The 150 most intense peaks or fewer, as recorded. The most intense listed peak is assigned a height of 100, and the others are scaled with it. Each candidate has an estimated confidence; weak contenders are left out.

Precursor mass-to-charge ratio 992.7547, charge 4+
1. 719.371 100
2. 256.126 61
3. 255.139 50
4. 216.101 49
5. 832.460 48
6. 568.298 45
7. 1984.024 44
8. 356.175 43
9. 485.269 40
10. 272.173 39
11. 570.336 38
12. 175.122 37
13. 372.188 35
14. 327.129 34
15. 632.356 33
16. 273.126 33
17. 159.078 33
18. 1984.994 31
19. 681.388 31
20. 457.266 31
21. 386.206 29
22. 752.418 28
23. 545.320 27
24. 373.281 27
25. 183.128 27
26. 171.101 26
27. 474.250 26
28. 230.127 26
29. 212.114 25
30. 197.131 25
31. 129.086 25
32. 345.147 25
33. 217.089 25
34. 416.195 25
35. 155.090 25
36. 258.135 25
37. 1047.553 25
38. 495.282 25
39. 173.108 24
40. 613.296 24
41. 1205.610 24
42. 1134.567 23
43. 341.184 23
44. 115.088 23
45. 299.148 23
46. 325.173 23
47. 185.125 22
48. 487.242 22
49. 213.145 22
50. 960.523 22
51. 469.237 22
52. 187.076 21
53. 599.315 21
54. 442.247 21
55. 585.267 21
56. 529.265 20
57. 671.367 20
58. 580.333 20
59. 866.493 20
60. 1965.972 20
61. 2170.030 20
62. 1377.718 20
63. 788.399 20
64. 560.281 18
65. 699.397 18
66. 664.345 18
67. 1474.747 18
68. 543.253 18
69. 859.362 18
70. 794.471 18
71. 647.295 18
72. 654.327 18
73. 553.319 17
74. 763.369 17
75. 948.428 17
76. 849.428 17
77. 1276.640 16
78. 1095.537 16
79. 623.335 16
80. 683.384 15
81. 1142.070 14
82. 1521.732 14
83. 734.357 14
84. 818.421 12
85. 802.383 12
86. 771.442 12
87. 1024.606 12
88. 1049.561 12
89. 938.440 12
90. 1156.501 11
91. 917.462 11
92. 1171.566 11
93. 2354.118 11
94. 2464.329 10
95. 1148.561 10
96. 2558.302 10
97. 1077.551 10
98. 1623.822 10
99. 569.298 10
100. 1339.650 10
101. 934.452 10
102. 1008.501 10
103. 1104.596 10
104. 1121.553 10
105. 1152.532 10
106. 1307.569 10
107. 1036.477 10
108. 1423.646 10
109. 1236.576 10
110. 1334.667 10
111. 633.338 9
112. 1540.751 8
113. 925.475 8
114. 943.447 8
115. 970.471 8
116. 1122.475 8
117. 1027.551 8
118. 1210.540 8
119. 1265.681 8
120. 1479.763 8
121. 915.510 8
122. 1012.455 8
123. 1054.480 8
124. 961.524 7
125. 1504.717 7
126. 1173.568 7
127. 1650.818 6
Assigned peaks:
* 719.371 = y(7)
* 832.460 = y(8)
* 485.269 = b(5)
* 272.173 = y(2)
* 175.122 = y(1)
* 372.188 = internal GSQV
* 1984.994 = b(21)
* 681.388 = b(7)-H2O
* 386.206 = b(4)
* 1047.553 = y(10)
* 1205.610 = y(12)
* 1134.567 = y(11)
* 960.523 = y(9)
* 866.493 = b(9)-NH3
* 1965.972 = y(19)-H2O
* 2170.030 = y(21)
* 1377.718 = y(14)
* 699.397 = b(7)
* 794.471 = b(8)-H2O
* 1276.640 = y(13)
* 1142.070 = y(22)²⁺
* 2354.118 = y(23)
* 1540.751 = y(15)
* 961.524 = y(9) iso1
Best hit: LGSQVLTIAGTDAASTQAIADASERYTAASSQISSATTPR
Confidence: 90%
Other contenders: nothing close
Mods: none | Theoretical neutral mass: 3966.9770 Da | Bond coverage: 18 of 39 | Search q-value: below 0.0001 | Protein: DUF1542 domain-containing protein (Cgl2422, Q8NMZ1) | Location: 64-103 | Species: Corynebacterium glutamicum

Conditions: The sample under study is from Corynebacterium glutamicum ATCC 13032. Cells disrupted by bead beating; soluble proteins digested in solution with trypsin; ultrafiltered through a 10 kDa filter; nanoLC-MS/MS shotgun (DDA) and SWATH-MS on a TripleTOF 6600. Sample details: strain: ATCC 13032; genotype: wild type; material: cells; medium: glucose minimal medium; time: late exponential phase; treatment: regular iron; dose: 36 µM iron. Digested with trypsin. Spectrometer: TripleTOF 6600.